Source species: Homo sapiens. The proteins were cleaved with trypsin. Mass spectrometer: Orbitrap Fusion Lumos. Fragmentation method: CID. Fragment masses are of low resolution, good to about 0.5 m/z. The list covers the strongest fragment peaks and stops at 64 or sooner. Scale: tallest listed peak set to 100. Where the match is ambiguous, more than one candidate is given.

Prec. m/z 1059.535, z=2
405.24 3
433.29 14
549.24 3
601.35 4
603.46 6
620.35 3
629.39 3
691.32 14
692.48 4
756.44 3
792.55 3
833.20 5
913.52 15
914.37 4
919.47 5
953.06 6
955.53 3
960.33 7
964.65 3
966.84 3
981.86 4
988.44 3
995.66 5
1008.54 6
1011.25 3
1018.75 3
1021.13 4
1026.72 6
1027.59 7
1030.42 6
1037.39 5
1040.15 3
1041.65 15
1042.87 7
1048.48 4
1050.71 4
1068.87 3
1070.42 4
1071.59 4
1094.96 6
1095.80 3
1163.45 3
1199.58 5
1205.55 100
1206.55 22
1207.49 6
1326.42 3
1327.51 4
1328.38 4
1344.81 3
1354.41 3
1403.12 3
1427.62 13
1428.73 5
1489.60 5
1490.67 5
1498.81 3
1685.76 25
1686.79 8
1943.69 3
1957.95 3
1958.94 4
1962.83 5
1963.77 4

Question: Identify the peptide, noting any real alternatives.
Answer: (+304.21)-QPVYYDELDAASSSLR (0.99)

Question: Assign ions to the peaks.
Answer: {"549.24": "y5+", "620.35": "y6+ +A", "691.32": "y7+ +A", "919.47": "y9+ +LD", "1048.48": "y10+ +E", "1163.45": "y11+ +D", "1489.60": "y13+ +YY", "1685.76": "y15+ +PV", "433.29": "b1+ +(+304.21)-Q", "629.39": "b3+ +PV", "792.55": "b4+ +Y", "955.53": "b5+ +Y", "1070.42": "b6+ +D", "1199.58": "b7+ +E", "1427.62": "b9+ +LD", "1498.81": "b10+ +A", "1030.42": "y10-H2O+", "405.24": "a1+", "601.35": "a3+", "692.48": "y7+ isotope", "1428.73": "b9+ isotope", "1490.67": "y13+ isotope", "1686.79": "y15+ isotope"}

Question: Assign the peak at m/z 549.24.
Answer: At m/z 549.24: y5+, corresponding to the last 5 residues (SSSLR), charge 1+.